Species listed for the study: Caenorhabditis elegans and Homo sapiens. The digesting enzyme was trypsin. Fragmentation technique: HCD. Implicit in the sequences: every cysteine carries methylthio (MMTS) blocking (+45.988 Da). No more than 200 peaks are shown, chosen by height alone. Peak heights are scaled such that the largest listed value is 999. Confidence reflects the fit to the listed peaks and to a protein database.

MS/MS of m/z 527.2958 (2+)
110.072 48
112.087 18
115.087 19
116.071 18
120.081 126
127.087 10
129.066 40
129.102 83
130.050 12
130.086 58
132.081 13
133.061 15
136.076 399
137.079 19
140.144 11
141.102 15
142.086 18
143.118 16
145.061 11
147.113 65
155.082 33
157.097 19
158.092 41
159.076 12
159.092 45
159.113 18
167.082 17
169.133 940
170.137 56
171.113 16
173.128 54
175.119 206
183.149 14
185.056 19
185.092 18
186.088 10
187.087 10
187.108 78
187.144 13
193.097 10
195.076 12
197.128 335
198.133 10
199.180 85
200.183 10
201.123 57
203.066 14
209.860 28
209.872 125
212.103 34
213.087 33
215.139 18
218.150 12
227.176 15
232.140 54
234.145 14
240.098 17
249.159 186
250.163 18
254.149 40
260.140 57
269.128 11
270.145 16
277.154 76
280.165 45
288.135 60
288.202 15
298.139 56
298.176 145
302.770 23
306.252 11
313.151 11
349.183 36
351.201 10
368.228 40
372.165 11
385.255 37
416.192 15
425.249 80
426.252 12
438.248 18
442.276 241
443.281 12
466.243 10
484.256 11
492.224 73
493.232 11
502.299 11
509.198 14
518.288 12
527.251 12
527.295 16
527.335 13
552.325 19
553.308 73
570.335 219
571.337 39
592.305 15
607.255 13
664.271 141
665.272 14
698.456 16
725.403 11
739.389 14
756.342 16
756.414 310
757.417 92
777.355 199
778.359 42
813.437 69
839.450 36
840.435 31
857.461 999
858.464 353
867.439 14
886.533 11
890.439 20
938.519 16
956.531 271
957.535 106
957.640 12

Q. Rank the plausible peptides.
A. PVTWQGPLR (99%)

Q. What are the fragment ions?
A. immonium R-NH3 = 112.087, int. GP-CO = 127.087, int. GP = 155.082, y1-NH3 = 158.092, immonium W = 159.092, a2 = 169.133, a2 13C = 170.137, int. VT-CO = 173.128, y1 = 175.119, int. QG = 186.088, b2 = 197.128, b2 13C = 198.133, int. VT = 201.123, int. TW-CO = 260.140, y5-NH3^2 = 277.154, b3-H2O = 280.165, int. TW = 288.135, y2 = 288.202, b3 = 298.176, y3-NH3 = 368.228, int. WQG = 372.165, y3 = 385.255, int. TWQ = 416.192, y4-NH3 = 425.249, y4-NH3 13C = 426.252, y4 = 442.276, y4 13C = 443.281, b4-H2O = 466.243, b4 = 484.256, precursor-H2O^2 = 518.288, precursor^2 = 527.295, y5-NH3 = 553.308, y5 = 570.335, y5 13C = 571.337, y6-NH3 = 739.389, y6 = 756.414, y6 13C = 757.417, y7-H2O = 839.450, y7-NH3 = 840.435, y7 = 857.461, y7 13C = 858.464, y8-H2O = 938.519, y8 = 956.531, y8 13C = 957.535

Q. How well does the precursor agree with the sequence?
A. The m/z calculates to 527.2956, so the error is +0.3 ppm.

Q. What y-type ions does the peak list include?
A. y1, y2, y3, y4, y5, y6, y7 and y8.